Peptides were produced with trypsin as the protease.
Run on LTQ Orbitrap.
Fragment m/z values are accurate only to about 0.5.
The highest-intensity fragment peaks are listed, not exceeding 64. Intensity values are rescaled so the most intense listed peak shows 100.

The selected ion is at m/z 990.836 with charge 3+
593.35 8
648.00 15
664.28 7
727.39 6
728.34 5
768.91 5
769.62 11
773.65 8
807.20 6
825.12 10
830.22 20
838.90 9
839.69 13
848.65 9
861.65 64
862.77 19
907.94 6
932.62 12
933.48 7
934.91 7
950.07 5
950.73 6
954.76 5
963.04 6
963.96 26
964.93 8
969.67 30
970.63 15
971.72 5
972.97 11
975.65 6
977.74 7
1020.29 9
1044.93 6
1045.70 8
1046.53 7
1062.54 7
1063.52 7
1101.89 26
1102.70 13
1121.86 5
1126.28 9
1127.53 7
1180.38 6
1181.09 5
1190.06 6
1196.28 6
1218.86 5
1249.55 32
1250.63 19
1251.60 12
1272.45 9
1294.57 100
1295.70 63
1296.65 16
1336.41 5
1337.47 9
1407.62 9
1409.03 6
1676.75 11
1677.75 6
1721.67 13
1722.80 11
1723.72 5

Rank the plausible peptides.
WLKGQGVYLGM(+15.99)PGC(+57.02)LPAYDALAGEFIK
Confidence in the match: secure

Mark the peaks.
y5 = 593.35; y12²⁺ = 648.00; y6 = 664.28; b15²⁺ = 838.90; y8 = 848.65; y16²⁺ = 861.65; b8 = 932.62; b8 isotope = 933.48; y17²⁺ = 934.91; y18²⁺ = 963.96; y19²⁺ = 1020.29; b9 = 1045.70; y20²⁺ = 1101.89; y10 = 1126.28; b11 = 1249.55; b11 isotope = 1250.63; y24²⁺ = 1272.45; y12 = 1294.57; y12 isotope = 1295.70; y25²⁺ = 1336.41; y13 = 1407.62; b15 = 1676.75; b15 isotope = 1677.75; y16 = 1721.67; y16 isotope = 1722.80

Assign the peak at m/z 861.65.
At m/z 861.65: y16²⁺, corresponding to the last 16 residues (PGCLPAYDALAGEFIK), charge 2+.